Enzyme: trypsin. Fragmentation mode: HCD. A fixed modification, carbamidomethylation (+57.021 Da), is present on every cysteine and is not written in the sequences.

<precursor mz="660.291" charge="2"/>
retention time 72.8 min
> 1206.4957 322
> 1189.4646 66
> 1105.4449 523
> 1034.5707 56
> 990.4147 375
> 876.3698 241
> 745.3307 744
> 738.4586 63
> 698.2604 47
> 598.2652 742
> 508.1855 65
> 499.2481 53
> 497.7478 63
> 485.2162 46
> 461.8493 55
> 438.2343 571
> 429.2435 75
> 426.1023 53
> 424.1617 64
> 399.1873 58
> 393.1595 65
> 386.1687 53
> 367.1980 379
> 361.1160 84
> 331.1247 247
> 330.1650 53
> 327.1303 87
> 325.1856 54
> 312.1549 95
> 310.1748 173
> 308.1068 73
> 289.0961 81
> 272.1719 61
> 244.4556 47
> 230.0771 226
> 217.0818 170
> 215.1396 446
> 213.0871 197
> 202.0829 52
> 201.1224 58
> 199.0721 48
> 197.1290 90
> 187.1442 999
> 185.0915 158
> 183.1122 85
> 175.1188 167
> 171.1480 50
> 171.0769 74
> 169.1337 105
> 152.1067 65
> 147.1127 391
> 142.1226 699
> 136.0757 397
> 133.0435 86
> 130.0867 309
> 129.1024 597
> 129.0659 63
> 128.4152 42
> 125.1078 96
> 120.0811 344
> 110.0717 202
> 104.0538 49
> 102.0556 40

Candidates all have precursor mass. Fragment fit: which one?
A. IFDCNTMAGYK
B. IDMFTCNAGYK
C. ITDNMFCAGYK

Answer: C
Number of matched b and y ions: 5 for A, 5 for B and 12 for C.

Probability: 99%
Assigned peaks:
147.11 → y1
310.17 → y2
367.20 → y3
438.23 → y4
598.27 → y5
745.33 → y6
876.37 → y7
990.41 → y8
1105.44 → y9
1206.50 → y10
215.14 → b2
330.17 → b3
129.10 → y1-H2O
130.09 → y1-NH3
1189.46 → y10-NH3
197.13 → b2-H2O
312.15 → b3-H2O
187.14 → a2
129.07 → int. AG
199.07 → int. TD-H2O
202.08 → int. DN-CO
217.08 → int. TD
230.08 → int. DN
289.10 → int. CAG
308.11 → int. FC
331.12 → int. TDN
361.12 → int. DNM
393.16 → int. NMF
508.19 → int. DNMF
104.05 → imm(M)
120.08 → imm(F)
133.04 → imm(C(cam))
136.08 → imm(Y)